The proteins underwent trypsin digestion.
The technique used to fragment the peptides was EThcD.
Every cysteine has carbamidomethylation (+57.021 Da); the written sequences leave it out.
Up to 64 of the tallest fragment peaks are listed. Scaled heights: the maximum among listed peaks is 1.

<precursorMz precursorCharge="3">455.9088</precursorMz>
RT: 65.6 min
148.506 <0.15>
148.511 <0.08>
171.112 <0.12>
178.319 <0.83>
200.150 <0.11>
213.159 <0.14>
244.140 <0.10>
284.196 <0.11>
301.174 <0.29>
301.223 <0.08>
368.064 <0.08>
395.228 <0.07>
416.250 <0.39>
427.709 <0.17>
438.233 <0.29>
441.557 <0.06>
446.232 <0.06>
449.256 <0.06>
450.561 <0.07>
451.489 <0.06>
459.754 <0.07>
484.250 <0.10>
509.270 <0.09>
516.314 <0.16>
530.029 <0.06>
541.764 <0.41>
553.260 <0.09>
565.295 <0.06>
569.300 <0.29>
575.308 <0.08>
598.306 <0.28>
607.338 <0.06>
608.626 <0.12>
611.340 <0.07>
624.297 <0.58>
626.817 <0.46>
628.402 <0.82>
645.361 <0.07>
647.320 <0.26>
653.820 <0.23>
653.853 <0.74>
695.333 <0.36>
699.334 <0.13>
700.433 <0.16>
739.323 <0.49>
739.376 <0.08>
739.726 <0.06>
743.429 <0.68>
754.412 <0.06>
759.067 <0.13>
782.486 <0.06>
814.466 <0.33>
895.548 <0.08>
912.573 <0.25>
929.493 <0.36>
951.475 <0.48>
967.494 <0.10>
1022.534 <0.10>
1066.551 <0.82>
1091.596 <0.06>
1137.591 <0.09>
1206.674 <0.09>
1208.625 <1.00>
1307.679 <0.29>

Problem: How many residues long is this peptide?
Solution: It contains 13 residues.

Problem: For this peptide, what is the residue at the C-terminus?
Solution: Arginine, R.

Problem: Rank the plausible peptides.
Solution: LGIDLVDADHAAR
Assignment confidence: 99%

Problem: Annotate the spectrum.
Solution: c12 1208.63, c6 628.40, c10 1066.55, c7 743.43, z6 624.30, z7 739.32, z9 951.48, y12++ 626.82, y10++ 541.76, c4 416.25, c9 929.49, c8 814.47, z4 438.23, c11++ 569.30, z3 301.17, y11++ 598.31, y8++ 427.71, int LV 213.16, b2 171.11, b3 284.20, y9++ 484.25, y9 967.49, c11 1137.59, z5 553.26, c3 301.22